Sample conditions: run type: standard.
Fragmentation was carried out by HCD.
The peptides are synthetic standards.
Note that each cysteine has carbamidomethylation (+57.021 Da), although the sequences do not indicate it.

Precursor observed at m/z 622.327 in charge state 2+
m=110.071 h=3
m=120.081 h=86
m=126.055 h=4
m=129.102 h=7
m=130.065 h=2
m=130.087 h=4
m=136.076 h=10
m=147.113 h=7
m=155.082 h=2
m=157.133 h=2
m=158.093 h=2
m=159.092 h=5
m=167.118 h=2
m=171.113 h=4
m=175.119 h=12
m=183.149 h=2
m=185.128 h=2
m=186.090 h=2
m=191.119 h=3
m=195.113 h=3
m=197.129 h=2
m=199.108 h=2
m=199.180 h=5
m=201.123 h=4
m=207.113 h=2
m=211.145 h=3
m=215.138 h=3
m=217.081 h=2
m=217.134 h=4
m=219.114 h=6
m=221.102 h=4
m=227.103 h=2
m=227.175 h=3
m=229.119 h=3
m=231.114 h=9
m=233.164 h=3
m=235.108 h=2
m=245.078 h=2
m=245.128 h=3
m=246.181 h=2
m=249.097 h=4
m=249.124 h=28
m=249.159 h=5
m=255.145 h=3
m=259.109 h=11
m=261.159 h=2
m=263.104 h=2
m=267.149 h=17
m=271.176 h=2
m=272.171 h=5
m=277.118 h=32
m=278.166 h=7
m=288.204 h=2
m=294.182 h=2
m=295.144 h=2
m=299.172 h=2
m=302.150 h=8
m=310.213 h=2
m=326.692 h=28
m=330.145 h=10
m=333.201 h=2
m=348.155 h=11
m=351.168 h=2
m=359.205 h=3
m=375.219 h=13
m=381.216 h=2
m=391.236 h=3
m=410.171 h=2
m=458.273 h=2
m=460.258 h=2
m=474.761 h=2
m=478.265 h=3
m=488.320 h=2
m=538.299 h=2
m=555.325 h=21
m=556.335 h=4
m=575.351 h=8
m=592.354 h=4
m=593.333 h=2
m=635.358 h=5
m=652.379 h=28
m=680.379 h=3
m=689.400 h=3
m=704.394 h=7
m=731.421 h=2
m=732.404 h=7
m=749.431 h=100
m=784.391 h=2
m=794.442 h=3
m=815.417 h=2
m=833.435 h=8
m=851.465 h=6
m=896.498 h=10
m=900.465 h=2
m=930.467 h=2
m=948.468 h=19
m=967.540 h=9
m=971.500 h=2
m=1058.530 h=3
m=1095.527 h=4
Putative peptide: EFAFPPPVSPR, confident, 99%
Monoisotopic mass: 1242.6397 Da; Cleavages seen: 9 of 10; Precursor neutral mass: 1242.639 Da; Order not shown by the fragments: E1-F2
Annotation: {"749.43": "y(7)", "120.08": "Imm-F", "277.12": "b(2)", "249.12": "a(2)", "652.38": "y(6)", "326.69": "y(6)++", "555.33": "y(5)", "375.22": "y(7)++", "175.12": "y(1)", "348.16": "b(3)", "259.11": "b(2)-H2O", "330.15": "b(3)-H2O", "896.50": "y(8)", "967.54": "y(9)", "732.40": "y(7)-NH3", "278.17": "y(5)++", "219.11": "FA internal", "635.36": "y(6)-NH3", "272.17": "y(2)", "217.13": "FP-CO internal", "478.27": "PPPVS internal", "191.12": "FA-CO internal", "255.15": "y(2)-NH3", "195.11": "PP internal", "245.13": "FP internal", "359.21": "y(3)", "391.24": "PPPV internal", "458.27": "y(4)", "294.18": "PPV internal", "731.42": "y(7)-H2O", "197.13": "PV internal", "158.09": "y(1)-NH3", "381.22": "PPVS internal", "167.12": "PP-CO internal", "538.30": "y(5)-NH3"}